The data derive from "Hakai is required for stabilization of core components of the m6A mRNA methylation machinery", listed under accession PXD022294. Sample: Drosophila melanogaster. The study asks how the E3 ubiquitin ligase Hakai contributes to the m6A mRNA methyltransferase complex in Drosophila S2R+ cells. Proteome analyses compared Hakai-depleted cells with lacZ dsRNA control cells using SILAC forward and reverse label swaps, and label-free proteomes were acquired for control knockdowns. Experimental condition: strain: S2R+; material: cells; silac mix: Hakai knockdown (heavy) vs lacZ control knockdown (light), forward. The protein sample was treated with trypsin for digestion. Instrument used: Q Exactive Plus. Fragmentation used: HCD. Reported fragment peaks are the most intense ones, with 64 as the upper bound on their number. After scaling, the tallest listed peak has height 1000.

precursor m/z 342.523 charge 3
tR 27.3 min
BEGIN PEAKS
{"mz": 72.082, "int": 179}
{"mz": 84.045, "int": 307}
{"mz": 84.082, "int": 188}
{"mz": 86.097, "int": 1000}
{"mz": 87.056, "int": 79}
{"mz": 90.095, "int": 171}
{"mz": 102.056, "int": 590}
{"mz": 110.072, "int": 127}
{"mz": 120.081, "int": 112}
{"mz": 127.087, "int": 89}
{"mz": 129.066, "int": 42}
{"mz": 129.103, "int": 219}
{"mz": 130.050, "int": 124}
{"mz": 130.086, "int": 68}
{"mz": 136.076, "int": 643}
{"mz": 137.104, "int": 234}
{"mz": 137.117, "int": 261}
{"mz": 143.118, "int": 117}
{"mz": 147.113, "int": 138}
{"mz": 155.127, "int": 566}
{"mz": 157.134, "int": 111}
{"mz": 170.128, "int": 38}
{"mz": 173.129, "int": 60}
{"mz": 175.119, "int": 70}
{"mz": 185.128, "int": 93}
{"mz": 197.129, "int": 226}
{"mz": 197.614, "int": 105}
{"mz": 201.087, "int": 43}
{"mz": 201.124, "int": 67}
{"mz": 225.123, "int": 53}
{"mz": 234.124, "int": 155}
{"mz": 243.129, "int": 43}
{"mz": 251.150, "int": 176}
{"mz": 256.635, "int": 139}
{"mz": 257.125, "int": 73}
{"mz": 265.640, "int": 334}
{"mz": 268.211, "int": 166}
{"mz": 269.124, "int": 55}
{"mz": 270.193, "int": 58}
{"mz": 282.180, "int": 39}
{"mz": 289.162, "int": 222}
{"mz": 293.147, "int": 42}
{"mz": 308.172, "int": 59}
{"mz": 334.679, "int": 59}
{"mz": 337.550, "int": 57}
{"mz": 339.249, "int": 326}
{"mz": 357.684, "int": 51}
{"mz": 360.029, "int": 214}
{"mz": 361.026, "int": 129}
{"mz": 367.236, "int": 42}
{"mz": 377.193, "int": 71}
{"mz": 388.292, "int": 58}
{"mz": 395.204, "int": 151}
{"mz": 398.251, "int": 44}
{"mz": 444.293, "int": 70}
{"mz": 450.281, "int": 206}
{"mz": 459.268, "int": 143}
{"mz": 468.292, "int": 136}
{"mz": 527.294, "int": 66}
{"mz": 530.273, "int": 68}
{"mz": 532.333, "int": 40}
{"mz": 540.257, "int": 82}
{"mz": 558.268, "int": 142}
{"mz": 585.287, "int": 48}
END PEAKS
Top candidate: LHGSYEALK[+8.0142]
Assignment confidence: almost certain
Mods: a heavy SILAC label on K9; Formula: C40[13C]6H72N10[15N]2O14; Theoretical neutral mass: 1024.5433 Da; Bonds covered: 7 of 8; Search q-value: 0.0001; Measured neutral mass: 1024.547 Da
Explained peaks:
BEGIN PEAKS
{"mz": 72.082, "int": 179} = ?
{"mz": 84.045, "int": 307} = Imm-E-18
{"mz": 84.082, "int": 188} = ?
{"mz": 86.097, "int": 1000} = Imm-L/I
{"mz": 87.056, "int": 79} = ?
{"mz": 90.095, "int": 171} = ?
{"mz": 102.056, "int": 590} = Imm-E
{"mz": 110.072, "int": 127} = Imm-H
{"mz": 120.081, "int": 112} = ?
{"mz": 127.087, "int": 89} = ?
{"mz": 129.066, "int": 42} = ?
{"mz": 129.103, "int": 219} = ?
{"mz": 130.050, "int": 124} = ?
{"mz": 130.086, "int": 68} = ?
{"mz": 136.076, "int": 643} = Imm-Y
{"mz": 137.104, "int": 234} = ?
{"mz": 137.117, "int": 261} = y1-18
{"mz": 143.118, "int": 117} = ?
{"mz": 147.113, "int": 138} = ?
{"mz": 155.127, "int": 566} = y1
{"mz": 157.134, "int": 111} = ?
{"mz": 170.128, "int": 38} = y3(2+)
{"mz": 173.129, "int": 60} = ?
{"mz": 175.119, "int": 70} = ?
{"mz": 185.128, "int": 93} = ?
{"mz": 197.129, "int": 226} = ?
{"mz": 197.614, "int": 105} = ?
{"mz": 201.087, "int": 43} = ?
{"mz": 201.124, "int": 67} = ?
{"mz": 225.123, "int": 53} = ?
{"mz": 234.124, "int": 155} = ?
{"mz": 243.129, "int": 43} = ?
{"mz": 251.150, "int": 176} = b2
{"mz": 256.635, "int": 139} = ?
{"mz": 257.125, "int": 73} = ?
{"mz": 265.640, "int": 334} = ?
{"mz": 268.211, "int": 166} = y2
{"mz": 269.124, "int": 55} = ?
{"mz": 270.193, "int": 58} = ?
{"mz": 282.180, "int": 39} = ?
{"mz": 289.162, "int": 222} = ?
{"mz": 293.147, "int": 42} = ?
{"mz": 308.172, "int": 59} = b3
{"mz": 334.679, "int": 59} = ?
{"mz": 337.550, "int": 57} = ?
{"mz": 339.249, "int": 326} = y3
{"mz": 357.684, "int": 51} = ?
{"mz": 360.029, "int": 214} = ?
{"mz": 361.026, "int": 129} = ?
{"mz": 367.236, "int": 42} = ?
{"mz": 377.193, "int": 71} = b4-18
{"mz": 388.292, "int": 58} = ?
{"mz": 395.204, "int": 151} = b4
{"mz": 398.251, "int": 44} = ?
{"mz": 444.293, "int": 70} = ?
{"mz": 450.281, "int": 206} = y4-18
{"mz": 459.268, "int": 143} = ?
{"mz": 468.292, "int": 136} = y4
{"mz": 527.294, "int": 66} = ?
{"mz": 530.273, "int": 68} = a5
{"mz": 532.333, "int": 40} = ?
{"mz": 540.257, "int": 82} = b5-18
{"mz": 558.268, "int": 142} = b5
{"mz": 585.287, "int": 48} = ?
END PEAKS